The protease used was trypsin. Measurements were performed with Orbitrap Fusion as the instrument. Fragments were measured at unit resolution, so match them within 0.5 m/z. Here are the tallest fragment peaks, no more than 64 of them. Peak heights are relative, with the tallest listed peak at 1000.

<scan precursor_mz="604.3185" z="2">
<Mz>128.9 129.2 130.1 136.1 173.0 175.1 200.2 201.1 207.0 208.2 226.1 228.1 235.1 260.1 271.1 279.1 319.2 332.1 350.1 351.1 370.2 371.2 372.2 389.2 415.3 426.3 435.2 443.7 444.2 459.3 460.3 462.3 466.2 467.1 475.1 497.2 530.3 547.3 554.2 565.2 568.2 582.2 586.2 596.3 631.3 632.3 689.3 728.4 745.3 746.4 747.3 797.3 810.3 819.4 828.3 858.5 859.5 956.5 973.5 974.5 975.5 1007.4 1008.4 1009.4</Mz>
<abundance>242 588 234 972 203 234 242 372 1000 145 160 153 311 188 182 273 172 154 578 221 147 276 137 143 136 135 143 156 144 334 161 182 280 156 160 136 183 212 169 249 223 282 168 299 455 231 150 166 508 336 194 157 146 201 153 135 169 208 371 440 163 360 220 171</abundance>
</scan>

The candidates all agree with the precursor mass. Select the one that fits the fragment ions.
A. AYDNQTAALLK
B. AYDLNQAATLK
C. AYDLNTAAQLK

Answer: C

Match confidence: high
Peak annotations: 260.1 y2; 459.3 y4; 530.3 y5; 631.3 y6; 745.3 y7; 858.5 y8; 973.5 y9; 235.1 b2; 350.1 b3; 370.2 y3-H2O; 371.2 y3-NH3; 728.4 y7-NH3; 956.5 y9-NH3; 332.1 b3-H2O; 207.0 a2; 435.2 a4; 136.1 imm Y; 632.3 y6 13C